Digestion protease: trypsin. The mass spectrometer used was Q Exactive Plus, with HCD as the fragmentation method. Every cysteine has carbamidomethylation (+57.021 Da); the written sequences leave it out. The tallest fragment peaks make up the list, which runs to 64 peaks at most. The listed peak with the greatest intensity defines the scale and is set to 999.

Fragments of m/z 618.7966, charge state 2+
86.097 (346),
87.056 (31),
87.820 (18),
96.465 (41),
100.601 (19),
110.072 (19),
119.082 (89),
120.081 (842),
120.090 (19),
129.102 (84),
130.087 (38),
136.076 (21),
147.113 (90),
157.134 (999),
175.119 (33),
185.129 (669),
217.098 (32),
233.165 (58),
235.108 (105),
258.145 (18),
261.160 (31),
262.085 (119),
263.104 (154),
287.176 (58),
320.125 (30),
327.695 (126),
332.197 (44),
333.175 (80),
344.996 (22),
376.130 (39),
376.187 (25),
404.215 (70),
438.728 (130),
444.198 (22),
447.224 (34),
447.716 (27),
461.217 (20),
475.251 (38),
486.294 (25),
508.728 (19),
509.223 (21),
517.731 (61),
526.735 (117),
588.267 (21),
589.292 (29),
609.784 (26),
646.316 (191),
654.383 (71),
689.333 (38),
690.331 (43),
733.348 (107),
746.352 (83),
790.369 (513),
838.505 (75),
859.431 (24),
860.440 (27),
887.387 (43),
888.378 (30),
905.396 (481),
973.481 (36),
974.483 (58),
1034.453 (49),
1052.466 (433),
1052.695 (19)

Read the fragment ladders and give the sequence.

Since the precursor at m/z 618.7966 has charge 2+, its neutral mass is 1235.579 Da.

y ladder, read from the C-terminal end, beginning with water plus a proton (19.018):
y1 147.113: +128.095 = K
y ion 333.175: +186.062 = a gap that may be W, or A + D, or E + G (this step gives no order)
y ion 404.215: +71.040 = A
y ion 475.251: +71.036 = A
y ion 589.292: +114.041 = N
y ion 646.316: +57.024 = G
y ion 733.348: +87.032 = S
y ion 790.369: +57.021 = G
y ion 905.396: +115.027 = D
y ion 1052.466: +147.070 = F
From the last y ion up to MH+: 184.12 = a gap that may be A + L/I (this step gives no order)

The b series is read from the N-terminus and starts from a proton (1.007):
b2 185.129: +184.122 = a gap that may be A + L/I (this step gives no order)
b3 332.197: +147.068 = F
b4 447.224: +115.027 = D

Together the steps give [gap 184.122]FDGSGNAA[gap 186.062]K, with each open stretch written as its mass.

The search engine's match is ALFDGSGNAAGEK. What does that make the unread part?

184.122 Da is AL, whose residues add up to 184.121.
186.062 Da is GE, whose residues add up to 186.064.
Whole peptide: calculated 1235.578 Da, measured 1235.579.

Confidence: 0.99
Peak assignments:
a2 157.134
immonium F 120.081
b2 185.129
y9 790.369
y10 905.396
y11 1052.466
immonium L/I 86.097
y7 646.316
FD internal 263.104
y11++ 526.735
y8 733.348
FD-CO internal 235.108
y1 147.113
y1-H2O 129.102
y3 333.175
y4 404.215
y11-H2O++ 517.731
LF-CO internal 233.165
y11-H2O 1034.453
b3 332.197
b10-NH3 887.387
y1-NH3 130.087
y5 475.251
b4 447.224
immonium N 87.056
LF internal 261.160
y10-NH3 888.378
FDG internal 320.125
y6 589.292
LFD internal 376.187
y10-H2O++ 444.198
y2-H2O 258.145